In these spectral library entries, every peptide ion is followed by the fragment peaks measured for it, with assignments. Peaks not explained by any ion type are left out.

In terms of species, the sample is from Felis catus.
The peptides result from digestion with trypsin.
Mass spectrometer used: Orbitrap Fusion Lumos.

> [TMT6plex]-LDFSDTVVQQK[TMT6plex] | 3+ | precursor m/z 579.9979
101.070   616 Imm-Q
120.080   2880 Imm-F
228.133   694 internal VQ
230.169   4596 whole tag
343.253   766 b1
376.275   10000 y1
458.280   1782 b2
487.305   1557 y2-NH3
504.333   5031 y2
605.349   1843 b3
615.365   2835 y3-NH3
632.391   5329 y3
692.379   1343 b4
731.459   2777 y4
807.407   5651 b5
830.527   650 y5
890.444   4953 b6-H2O
908.453   5438 b6
979.526   872 a7
989.512   1272 b7-H2O
1007.522   2941 b7
1106.595   629 b8
Confidence: 99%

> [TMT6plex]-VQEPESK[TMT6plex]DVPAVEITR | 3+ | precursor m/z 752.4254
101.070   1717 Imm-Q
175.118   5219 y1
230.169   10000 whole tag
329.237   2124 b1
389.250   1551 y3
457.295   2115 b2
586.338   4669 b3
677.371   2601 b8-H2O^2
686.377   8712 b8^2
722.419   4056 y11^2
735.913   3750 b9^2
746.418   2379 p-H2O^3
785.447   4978 y7
819.954   1531 b11^2
835.471   5242 y13^2
884.517   6892 y8
934.013   4727 b13^2
964.020   2190 y15^2
Confidence: 99%

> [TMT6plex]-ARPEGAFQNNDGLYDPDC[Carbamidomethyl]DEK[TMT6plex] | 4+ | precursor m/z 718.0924
136.075   3089 Imm-Y
230.169   2631 whole tag
376.275   4648 y1
496.731   3111 y6^2
505.318   3398 y2
543.797   1462 b8^2
600.814   1677 b9^2
620.344   2178 y3
648.835   1293 b10-H2O^2
649.332   1412 b10-NH3^2
657.840   2354 b10^2
715.355   5843 b11^2
735.353   2097 b12-NH3^2
743.865   10000 b12^2
780.376   2646 y4
800.407   2502 b13^2
895.403   2563 y5
930.938   926 b15-NH3^2
939.450   4331 b15^2
992.452   4620 y6
1086.588   893 b8
1107.483   1652 y7
Confidence: 99%

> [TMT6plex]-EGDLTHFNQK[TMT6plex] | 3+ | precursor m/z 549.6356
110.071   8003 Imm-H
120.080   1003 Imm-F
230.169   2910 whole tag
257.139   359 internal HF-CO
285.134   589 internal HF
359.211   344 b1
376.275   3059 y1
432.723   1683 b6-H2O^2
441.728   3691 b6^2
443.242   500 y5-NH3^2
451.755   2074 y5^2
487.307   735 y2-NH3
502.280   343 y6^2
504.333   2484 y2
515.263   1094 b7^2
531.260   4746 b3
543.628   470 p-H2O^3
543.958   2205 p-NH3^3
558.818   367 y7^2
572.283   1287 b8^2
601.348   943 y3-NH3
618.375   6812 y3
636.317   469 b9^2
644.343   2930 b4
717.396   1252 a5
727.380   3740 b5-H2O
745.389   10000 b5
748.416   936 y4-NH3
765.442   6284 y4
854.453   380 a6
882.448   1060 b6
902.502   484 y5
1029.519   320 b7
Confidence: 99%